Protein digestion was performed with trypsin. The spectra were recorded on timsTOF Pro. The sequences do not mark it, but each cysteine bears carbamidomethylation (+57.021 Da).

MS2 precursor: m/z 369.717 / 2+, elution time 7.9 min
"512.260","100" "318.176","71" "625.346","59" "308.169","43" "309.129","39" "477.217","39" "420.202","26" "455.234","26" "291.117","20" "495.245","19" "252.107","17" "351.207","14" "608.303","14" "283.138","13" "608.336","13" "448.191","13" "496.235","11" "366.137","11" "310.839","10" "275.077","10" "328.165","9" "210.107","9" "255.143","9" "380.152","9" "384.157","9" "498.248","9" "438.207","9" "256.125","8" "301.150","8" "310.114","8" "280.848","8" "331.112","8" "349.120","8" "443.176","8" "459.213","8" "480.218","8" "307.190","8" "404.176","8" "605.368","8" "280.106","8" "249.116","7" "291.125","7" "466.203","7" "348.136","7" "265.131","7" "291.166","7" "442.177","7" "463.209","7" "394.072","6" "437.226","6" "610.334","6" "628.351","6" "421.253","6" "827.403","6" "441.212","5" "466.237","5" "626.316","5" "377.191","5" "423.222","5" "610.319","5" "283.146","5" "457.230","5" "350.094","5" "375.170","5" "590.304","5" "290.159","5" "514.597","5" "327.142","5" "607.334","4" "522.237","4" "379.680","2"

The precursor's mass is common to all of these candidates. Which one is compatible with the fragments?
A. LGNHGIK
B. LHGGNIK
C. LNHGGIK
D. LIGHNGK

D
Counting the matched b and y ions gives 1 for A, 2 for B, 1 for C and 5 for D.

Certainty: highly likely
Labelled peaks: 318.176 (y3+); 455.234 (y4+); 512.260 (y5+); 625.346 (y6+); 421.253 (b4+); 301.150 (y3-NH3+); 437.226 (y4-H2O+); 438.207 (y4-NH3+); 608.303 (y6-NH3+); 308.169 (int IGH); 309.129 (int GHN)